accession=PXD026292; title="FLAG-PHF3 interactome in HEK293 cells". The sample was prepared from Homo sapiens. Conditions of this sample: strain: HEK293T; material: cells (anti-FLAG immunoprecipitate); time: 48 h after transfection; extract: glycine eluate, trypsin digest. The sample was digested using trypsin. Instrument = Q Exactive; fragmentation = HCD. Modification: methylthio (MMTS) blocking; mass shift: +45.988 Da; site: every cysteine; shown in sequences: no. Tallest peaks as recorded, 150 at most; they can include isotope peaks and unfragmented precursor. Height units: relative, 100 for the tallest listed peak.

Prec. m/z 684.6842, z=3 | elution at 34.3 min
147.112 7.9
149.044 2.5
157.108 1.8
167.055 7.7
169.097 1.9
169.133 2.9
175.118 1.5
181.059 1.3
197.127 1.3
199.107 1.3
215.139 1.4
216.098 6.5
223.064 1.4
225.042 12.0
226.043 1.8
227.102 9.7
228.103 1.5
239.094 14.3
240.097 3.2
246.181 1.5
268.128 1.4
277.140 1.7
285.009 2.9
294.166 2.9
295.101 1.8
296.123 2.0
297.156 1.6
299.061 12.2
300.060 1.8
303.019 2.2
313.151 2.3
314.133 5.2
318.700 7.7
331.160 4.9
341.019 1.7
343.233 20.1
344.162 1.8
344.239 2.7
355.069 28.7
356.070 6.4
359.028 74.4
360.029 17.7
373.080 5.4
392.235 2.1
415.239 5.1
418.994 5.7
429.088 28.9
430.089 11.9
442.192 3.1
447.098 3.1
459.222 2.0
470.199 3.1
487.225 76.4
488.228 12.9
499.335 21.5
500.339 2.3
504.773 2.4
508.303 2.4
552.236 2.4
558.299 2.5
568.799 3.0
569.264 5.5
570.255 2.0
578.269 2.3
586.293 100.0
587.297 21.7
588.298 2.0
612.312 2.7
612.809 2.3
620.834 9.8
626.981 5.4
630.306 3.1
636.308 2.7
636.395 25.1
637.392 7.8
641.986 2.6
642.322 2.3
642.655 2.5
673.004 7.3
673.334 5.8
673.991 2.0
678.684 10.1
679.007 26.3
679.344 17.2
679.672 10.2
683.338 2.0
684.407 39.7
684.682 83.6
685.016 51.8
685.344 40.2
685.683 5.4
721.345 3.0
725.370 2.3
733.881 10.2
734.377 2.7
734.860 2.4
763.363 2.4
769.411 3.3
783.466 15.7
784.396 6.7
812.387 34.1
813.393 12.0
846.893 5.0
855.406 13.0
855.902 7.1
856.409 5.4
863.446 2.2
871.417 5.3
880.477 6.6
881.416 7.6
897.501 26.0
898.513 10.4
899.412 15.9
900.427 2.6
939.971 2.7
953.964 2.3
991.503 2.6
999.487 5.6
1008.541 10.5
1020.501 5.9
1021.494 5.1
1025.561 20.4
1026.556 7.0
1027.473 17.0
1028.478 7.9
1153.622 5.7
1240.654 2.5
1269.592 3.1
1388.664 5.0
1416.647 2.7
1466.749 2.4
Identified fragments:
147.11 y1 +K
246.18 y2 +V
343.23 y3 +P
499.34 y4 +R
636.40 y5 +H
318.70 y5++
783.47 y6 +F
392.24 y6++
897.50 y7 +N
1025.56 y8 +Q
1153.62 y9 +Q
1240.65 y10 +S
620.83 y10++
1466.75 y12 +PE
733.88 y12++
487.23 b4
586.29 b5 +V
812.39 b7 +PE
899.41 b8 +S
1027.47 b9 +Q
578.27 b10++ +Q
1269.59 b11 +N
1416.65 b12 +F
855.41 b14++ +HR
880.48 y7-NH3
1008.54 y8-NH3
504.77 y8-NH3++
568.80 y9-NH3++
612.31 y10-NH3++
725.37 y12-NH3++
470.20 b4-NH3
569.26 b5-NH3
881.42 b8-H2O
846.89 b14-NH3++
558.30 a5
784.40 a7
999.49 a9
678.68 parent-H2O+++
679.01 parent-NH3+++
684.68 parent+++
169.13 internal VP-CO
197.13 internal VP
199.11 internal PE-CO
216.10 internal NT
227.10 internal PE
294.17 internal HR
296.12 internal PES-H2O
314.13 internal PES
442.19 internal PESQ
570.26 internal PESQQ
228.10 internal PE isotope
344.24 y3 isotope
488.23 b4 isotope
500.34 y4 isotope
587.30 b5 isotope
588.30 b5 2nd isotope
612.81 y10-NH3++ isotope
637.39 y5 isotope
679.34 parent-NH3+++ isotope
685.02 parent+++ isotope
734.38 y12++ isotope
813.39 b7 isotope
855.90 b14++ isotope
856.41 b14++ 2nd isotope
1026.56 y8 isotope
1028.48 b9 isotope
Top hit: RNTDVPESQQNFHRPVK [99%]
Mods: none
Formula: C87H138N30O28
Mass error: +0.5 ppm
Intensity explained: 64%
Backbone bonds with an ion: 12 of 16
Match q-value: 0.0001
From protein: PHD finger protein 3 (PHF3, Q92576)
Protein positions: 530-546
Species: Homo sapiens
Order not shown by the fragments: R1-D4, P6-E7